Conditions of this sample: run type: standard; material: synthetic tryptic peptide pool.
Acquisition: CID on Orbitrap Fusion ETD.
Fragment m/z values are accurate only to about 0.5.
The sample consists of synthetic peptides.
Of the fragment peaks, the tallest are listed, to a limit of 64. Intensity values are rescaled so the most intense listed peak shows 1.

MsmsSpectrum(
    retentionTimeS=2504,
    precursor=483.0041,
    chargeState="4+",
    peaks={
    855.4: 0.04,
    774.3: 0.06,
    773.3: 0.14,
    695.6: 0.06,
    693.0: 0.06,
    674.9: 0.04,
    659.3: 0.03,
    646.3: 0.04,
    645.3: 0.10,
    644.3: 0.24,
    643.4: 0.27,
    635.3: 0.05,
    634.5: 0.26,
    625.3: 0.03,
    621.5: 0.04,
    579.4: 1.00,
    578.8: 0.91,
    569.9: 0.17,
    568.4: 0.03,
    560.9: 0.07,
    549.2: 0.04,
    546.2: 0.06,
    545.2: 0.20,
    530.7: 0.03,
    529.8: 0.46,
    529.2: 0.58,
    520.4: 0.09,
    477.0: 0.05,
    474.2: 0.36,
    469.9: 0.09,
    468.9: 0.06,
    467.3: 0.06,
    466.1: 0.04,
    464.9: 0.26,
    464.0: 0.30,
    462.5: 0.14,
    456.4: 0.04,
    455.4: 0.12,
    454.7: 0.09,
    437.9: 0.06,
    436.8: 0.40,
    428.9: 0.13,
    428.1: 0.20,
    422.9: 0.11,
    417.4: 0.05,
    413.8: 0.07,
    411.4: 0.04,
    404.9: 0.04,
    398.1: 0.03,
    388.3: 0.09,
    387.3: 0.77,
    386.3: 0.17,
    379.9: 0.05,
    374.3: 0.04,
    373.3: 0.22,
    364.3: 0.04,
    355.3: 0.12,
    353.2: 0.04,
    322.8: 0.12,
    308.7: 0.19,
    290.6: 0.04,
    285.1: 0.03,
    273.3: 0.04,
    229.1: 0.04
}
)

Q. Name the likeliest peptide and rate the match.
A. FHLM[Oxidation]VEVTTPVHDFLK
Estimated confidence: high, 99%
Close rivals: nothing close

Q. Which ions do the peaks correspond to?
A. 659.3 is y5, 855.4 is y7, 529.2 is y9²⁺, 578.8 is y10²⁺, 386.3 is y10³⁺, 643.4 is y11²⁺, 693.0 is y12²⁺, 462.5 is y12³⁺, 285.1 is b2, 398.1 is b3, 545.2 is b4, 322.8 is b5²⁺, 773.3 is b6, 387.3 is b6²⁺, 436.8 is b7²⁺, 520.4 is y9-H2O²⁺, 569.9 is y10-H2O²⁺, 634.5 is y11-H2O²⁺, 469.9 is y8-H2O²⁺ or b12³⁺, 546.2 is b4 M+1, 774.3 is b6 M+1

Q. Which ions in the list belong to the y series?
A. y5, y7, y9, y10, y11 and y12.